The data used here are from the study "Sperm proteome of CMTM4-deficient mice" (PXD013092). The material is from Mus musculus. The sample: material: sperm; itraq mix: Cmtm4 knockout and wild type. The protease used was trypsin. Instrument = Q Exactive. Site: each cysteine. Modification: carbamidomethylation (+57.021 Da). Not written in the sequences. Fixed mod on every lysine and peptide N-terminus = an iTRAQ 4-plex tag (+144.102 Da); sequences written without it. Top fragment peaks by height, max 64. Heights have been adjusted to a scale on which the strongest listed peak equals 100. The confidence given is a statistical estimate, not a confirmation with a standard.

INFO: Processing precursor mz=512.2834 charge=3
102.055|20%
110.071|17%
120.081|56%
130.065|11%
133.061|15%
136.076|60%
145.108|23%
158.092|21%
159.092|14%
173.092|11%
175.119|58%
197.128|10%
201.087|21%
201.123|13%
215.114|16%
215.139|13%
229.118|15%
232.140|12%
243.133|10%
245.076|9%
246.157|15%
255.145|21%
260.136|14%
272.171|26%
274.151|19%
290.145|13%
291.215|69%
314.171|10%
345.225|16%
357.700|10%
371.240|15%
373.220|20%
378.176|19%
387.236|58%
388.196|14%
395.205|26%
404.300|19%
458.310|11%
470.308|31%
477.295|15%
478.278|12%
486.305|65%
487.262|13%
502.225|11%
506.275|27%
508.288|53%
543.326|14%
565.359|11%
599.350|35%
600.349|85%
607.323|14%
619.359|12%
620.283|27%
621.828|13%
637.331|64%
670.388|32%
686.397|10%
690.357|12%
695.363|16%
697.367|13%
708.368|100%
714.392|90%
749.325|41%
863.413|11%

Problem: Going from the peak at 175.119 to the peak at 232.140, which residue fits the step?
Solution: The match is glycine (G): gap 57.021, residue mass 57.021.

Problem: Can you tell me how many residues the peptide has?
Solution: Peptide length = 12 residues.

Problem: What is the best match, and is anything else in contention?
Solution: ELVNNLAEIYGR, 99%

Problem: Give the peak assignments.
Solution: y1 +R at 175.119; y2 +G at 232.140; y3 +Y at 395.205; y4 +I at 508.288; y5 +E at 637.331; y6 +A at 708.368; b1 +E at 274.151; b2 +L at 387.236; b3 +V at 486.305; b4 +N at 600.349; b5 +N at 714.392; y1-NH3 at 158.092; y2-NH3 at 215.114; y3-NH3 at 378.176; y6-H2O at 690.357; b5-NH3 at 697.367; a1 at 246.157; a3 at 458.310; a5 at 686.397; parent-H2O^3 at 506.275; int. AE-CO at 173.092; int. AE at 201.087; int. EI-CO at 215.139; int. EI at 243.133; int. LAE at 314.171; immonium E at 102.055; immonium Y at 136.076; cleaved tag at 145.108

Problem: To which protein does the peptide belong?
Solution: EH domain-containing protein 3 (Ehd3, Q9QXY6), residues 330 to 341.

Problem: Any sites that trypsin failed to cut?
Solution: Missed cleavages: none.

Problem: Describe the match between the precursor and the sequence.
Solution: The error is +0.7 ppm relative to the theoretical m/z of 512.2830.